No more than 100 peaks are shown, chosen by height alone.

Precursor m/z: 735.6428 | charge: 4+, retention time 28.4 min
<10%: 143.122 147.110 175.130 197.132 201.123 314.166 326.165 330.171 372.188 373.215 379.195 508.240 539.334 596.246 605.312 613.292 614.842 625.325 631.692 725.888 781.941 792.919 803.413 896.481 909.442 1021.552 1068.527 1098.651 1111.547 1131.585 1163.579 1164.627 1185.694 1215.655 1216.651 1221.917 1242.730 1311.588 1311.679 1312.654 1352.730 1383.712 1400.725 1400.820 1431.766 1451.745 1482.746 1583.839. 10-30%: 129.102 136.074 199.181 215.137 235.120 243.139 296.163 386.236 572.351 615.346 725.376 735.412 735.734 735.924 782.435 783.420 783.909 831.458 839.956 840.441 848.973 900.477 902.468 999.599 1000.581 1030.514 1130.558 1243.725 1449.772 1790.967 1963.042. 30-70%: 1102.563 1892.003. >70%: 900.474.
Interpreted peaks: 572.35 y5 | 803.41 y7 +C[Carbamidomethyl]A | 900.47 y8 +P | 1130.56 y10 +TE | 386.24 b4 | 1383.71 b13 | 1583.84 b15 +LS | 848.97 b16^2 +L | 1163.58 y21-NH3^2 | 783.42 b15-H2O^2 | 783.91 b15-NH3^2 | 839.96 b16-H2O^2 | 840.44 b16-NH3^2 | 896.48 b17-H2O^2 | 372.19 int. NEK
Best candidate: KSGIPNEKLTEADLSLLTEPC[Carbamidomethyl]AGNLIR
Conf.: 90%
Modified residues: carbamidomethylation on C21
Monoisotopic mass: 2938.5434 Da
Intensity explained: 28%
Measured neutral mass: 2938.542 Da
Order not fixed by the main ion series: K1-I4, P5-D13, L14-S15, T18-E19, C21-A22, G23-R27
Probably mixed in: ELATEVLPHLPTAVEEDTLK, charge 3, m/z 735.73; its peaks: 605.31 y5 | 1102.56 y10 | 1892.00 y17 | 1963.04 y18

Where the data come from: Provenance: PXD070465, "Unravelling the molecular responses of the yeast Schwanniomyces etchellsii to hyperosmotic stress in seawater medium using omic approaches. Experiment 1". Schwanniomyces etchellsii was grown in freshwater-based (YPD) or seawater-based (SW-YPD) medium and sampled at different growth stages. Proteomes were compared to find molecular features behind its halotolerance. Experimental condition: organism: Schwanniomyces etchellsii; strain: CECT 11406; material: yeast cells. For digestion, trypsin was used. Acquisition was done on TripleTOF 6600+.